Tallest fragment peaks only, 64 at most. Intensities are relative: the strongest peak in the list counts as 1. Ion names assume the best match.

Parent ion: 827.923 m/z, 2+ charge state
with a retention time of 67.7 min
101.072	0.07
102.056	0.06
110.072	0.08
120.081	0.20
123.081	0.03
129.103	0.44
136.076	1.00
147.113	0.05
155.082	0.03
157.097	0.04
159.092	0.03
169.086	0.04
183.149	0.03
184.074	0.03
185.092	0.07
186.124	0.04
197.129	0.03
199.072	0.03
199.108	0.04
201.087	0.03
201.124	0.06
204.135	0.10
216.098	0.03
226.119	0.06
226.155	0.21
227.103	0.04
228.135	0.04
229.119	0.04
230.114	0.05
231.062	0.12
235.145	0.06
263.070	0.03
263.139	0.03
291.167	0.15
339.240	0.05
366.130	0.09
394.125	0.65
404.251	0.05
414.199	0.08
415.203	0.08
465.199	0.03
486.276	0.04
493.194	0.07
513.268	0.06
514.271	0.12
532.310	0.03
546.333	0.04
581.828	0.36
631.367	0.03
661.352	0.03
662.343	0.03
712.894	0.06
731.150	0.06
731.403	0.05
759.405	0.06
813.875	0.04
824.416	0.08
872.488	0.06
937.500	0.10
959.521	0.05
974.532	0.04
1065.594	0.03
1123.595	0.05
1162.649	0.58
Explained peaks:
  147.11 y1 +K
  204.14 y2 +G
  291.17 y3 +S
  404.25 y4 +L
  532.31 y5 +Q
  661.35 y6 +E
  824.42 y7 +Y
  937.50 y8 +L
  1065.59 y9 +K
  1162.65 y10 +P
  581.83 y10++
  631.37 y11++ +V
  712.89 y12++ +Y
  231.06 b2 +DD
  394.13 b3 +Y
  493.19 b4 +V
  129.10 y1-H2O
  186.12 y2-H2O
  366.13 a3
  465.20 a4
  197.13 VP internal
  201.12 LS internal
  226.16 PK internal
  235.15 YV-CO internal
  263.14 YV internal
  339.24 PKL internal
  759.41 PKLYEQ internal
  101.07 immonium Q
  102.06 immonium E
  136.08 immonium Y
Call: DDYVPKLYEQLSGK (confident, 99%)
Modifications: none
Formula: C75H115N17O25
Theoretical neutral mass: 1653.8250 Da
Matched intensity: 73%
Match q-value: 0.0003
From protein: Phosphatidylethanolamine-binding protein 1 (Pebp1, P70296)
Residues: 174-187
Order not shown by the fragments: none

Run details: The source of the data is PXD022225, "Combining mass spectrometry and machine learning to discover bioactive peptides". The specimen is from Mus musculus. Sample details: material: brain; strain: C57BL/KS; genotype: Lepr db/+; health: lean control; time: age 15 weeks. Peptides analyzed as is, no protease digest. Method used for fragmentation: HCD.